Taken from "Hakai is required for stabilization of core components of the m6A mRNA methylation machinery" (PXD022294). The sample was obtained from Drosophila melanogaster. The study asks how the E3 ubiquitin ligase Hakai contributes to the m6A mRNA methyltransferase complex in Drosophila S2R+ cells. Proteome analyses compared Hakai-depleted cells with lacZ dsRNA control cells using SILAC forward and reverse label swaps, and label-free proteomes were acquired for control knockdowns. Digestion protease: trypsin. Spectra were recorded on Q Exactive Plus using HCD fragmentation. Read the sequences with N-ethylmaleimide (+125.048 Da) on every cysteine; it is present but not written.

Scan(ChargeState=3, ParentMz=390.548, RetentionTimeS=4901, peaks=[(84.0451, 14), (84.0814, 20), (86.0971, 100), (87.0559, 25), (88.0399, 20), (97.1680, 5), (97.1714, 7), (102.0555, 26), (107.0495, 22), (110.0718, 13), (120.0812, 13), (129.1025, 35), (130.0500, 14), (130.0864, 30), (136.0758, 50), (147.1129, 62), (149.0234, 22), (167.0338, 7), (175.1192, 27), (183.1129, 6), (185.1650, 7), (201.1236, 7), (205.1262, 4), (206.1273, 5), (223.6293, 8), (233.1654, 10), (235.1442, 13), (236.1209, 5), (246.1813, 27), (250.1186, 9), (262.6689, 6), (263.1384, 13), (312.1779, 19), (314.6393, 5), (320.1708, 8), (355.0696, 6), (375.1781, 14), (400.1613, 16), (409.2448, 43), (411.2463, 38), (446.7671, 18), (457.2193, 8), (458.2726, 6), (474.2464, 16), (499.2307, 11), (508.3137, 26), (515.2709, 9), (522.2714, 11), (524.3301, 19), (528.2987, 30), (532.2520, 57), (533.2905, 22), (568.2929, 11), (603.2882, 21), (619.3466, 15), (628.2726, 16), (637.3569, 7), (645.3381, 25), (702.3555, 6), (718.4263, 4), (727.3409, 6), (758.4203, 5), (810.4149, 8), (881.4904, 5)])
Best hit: NYRVEVYVK, firm, 99%
Modified residues: none | Chemical formula: C54H84N14O15 | Intensity explained: 39% | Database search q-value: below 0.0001 | Neutral mass: 1168.622 Da
Assignments: 147.1129 -> y1 +K, 246.1813 -> y2 +V, 409.2448 -> y3 +Y, 205.1262 -> y3 2+, 508.3137 -> y4 +V, 637.3569 -> y5 +E, 446.7671 -> y7 2+ +RV, 528.2987 -> y8 2+ +Y, 129.1025 -> y1-H2O, 130.0864 -> y1-NH3, 619.3466 -> y5-H2O, 515.2709 -> b4-H2O, 87.0559 -> a1, 250.1186 -> a2, 84.0451 -> immonium E-H2O, 84.0814 -> immonium K-NH3, 102.0555 -> immonium E, 136.0758 -> immonium Y